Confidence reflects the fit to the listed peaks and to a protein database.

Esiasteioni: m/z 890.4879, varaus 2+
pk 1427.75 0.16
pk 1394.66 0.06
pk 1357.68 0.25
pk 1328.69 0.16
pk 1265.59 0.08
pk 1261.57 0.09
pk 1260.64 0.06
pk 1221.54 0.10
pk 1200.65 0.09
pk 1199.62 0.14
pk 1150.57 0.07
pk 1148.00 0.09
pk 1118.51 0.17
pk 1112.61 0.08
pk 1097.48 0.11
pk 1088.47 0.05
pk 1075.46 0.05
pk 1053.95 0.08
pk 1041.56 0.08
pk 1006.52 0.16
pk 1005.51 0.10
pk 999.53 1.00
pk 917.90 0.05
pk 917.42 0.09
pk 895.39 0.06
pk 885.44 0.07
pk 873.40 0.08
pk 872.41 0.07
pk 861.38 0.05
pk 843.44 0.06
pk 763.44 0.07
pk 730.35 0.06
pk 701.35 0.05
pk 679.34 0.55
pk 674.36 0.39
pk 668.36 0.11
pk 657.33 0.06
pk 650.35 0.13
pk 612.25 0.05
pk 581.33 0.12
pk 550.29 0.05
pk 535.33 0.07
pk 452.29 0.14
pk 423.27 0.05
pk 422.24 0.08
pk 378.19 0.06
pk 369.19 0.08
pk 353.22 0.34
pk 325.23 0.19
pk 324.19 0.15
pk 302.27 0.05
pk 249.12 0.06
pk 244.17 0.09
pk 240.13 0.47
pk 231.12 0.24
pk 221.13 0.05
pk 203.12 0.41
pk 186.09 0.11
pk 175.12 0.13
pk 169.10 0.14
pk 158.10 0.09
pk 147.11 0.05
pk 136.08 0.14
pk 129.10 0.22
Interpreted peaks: 175.12 = y1 +R, 674.36 = y6, 999.53 = y9 +PVE, 1112.61 = y10 +I, 1328.69 = y12 +ES, 1427.75 = y13 +V, 169.10 = b2 +PA, 240.13 = b3 +A, 353.22 = b4 +I, 452.29 = b5 +V, 581.33 = b6 +E, 668.36 = b7 +S, 657.33 = y6-17, 650.35 = b7-18, 763.44 = b8-18, 325.23 = a4
Candidates: {"PAAIVESIPVEPPTGFR": "99%"}
Chemical formula: C82H130N20O24
Error: +2.6 ppm
Matched intensity: 42%
Bonds covered: 9 of 16
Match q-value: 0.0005
Source protein: non-specific serine/threonine protein kinase (Esi_0060_0082, D8LQT3)
Neutral mass: 1778.961 Da
Stretches of unproven order: P1-A2, P9-E11, P12-F16

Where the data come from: The sample derives from Ectocarpus siliculosus. Recorded for this sample: strain: Ec32; material: histones from isolated nuclei; extract: acid-extracted histones, SDS-PAGE gel band, protease digest. Proteins were digested with trypsin. Data were collected with HCD fragmentation on Q Exactive HF-X.